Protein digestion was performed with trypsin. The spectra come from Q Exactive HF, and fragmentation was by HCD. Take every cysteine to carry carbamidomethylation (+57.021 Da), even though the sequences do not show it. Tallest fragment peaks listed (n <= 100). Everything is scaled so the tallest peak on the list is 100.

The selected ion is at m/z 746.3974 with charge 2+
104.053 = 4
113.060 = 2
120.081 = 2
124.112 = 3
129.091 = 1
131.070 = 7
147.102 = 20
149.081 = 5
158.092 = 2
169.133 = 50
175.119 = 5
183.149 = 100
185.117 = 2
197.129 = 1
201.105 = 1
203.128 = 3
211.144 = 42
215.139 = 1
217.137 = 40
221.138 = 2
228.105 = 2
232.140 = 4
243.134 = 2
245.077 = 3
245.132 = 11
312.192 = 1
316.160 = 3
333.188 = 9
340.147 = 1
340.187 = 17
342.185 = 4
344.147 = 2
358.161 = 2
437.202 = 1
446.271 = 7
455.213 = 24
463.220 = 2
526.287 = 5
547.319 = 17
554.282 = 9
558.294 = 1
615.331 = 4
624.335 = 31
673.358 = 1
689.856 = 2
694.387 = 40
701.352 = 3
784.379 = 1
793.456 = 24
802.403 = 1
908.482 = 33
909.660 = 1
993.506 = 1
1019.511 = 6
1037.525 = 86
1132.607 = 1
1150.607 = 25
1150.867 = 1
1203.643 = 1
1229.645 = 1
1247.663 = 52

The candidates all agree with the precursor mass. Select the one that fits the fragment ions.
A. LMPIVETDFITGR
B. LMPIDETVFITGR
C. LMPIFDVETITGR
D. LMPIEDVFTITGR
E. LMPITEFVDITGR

LMPIEDVFTITGR, choice D. Matched b and y ions stand at 11 for A, 12 for B, 12 for C, 15 for D and 11 for E.

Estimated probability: 99%
Marked peaks: 104.053: imm M, 120.081: imm F, 158.092: y1-NH3, 175.119: y1, 183.149: internal PI-CO, 197.129: internal TI-H2O, 211.144: internal PI, 215.139: internal TI, 217.137: a2, 232.140: y2, 243.134: internal IE, 245.077: internal ED, 245.132: b2, 316.160: y3-NH3, 333.188: y3, 340.147: internal IED-H2O, 340.187: internal PIE, 342.185: b3, 344.147: internal EDV, 358.161: internal IED, 446.271: y4, 455.213: internal PIED, 463.220: internal DVFT, 547.319: y5, 554.282: internal PIEDV, 615.331: y11-H2O^2, 624.335: y11^2, 689.856: y12^2, 694.387: y6, 701.352: internal PIEDVF, 793.456: y7, 908.482: y8, 1019.511: y9-H2O, 1037.525: y9, 1132.607: y10-H2O, 1150.607: y10, 1229.645: y11-H2O, 1247.663: y11